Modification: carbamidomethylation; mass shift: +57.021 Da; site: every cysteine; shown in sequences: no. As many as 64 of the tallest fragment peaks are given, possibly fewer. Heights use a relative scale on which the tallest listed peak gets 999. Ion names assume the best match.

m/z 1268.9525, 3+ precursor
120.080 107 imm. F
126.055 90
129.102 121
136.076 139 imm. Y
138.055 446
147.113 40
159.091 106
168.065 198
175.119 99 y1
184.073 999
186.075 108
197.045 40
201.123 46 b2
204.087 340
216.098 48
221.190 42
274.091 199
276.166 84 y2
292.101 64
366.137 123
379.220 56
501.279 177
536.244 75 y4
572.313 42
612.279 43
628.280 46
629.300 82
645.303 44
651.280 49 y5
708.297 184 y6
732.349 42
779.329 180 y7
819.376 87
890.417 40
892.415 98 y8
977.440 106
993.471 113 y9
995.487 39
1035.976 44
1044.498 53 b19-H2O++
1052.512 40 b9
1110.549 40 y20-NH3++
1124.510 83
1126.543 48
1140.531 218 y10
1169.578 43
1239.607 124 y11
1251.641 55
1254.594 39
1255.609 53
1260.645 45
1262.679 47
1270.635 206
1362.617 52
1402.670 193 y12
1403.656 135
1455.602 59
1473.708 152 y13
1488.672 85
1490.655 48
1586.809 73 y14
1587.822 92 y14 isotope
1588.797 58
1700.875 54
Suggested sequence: SLSCLKESFSDLSNTYTTALLAYVFTLAGDMETR [strong, 90%]
Modifications: only the fixed ones | Molecular formula: C167H262N40O57S2 | Protein: Alpha-2-macroglobulin (LOC127362163, A0A8P4KEH9) | Stretches of unproven order: S1-L2, S3-F9, S10-L20, M31-E32

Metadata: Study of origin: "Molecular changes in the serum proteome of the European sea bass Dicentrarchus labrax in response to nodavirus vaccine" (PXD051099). The sample was sourced from Dicentrarchus labrax. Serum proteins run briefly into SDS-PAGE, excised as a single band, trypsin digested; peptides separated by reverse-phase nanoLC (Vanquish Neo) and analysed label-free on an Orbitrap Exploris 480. Conditions of this sample: material: blood serum. The protease here was trypsin. Source instrument: Orbitrap Exploris 480.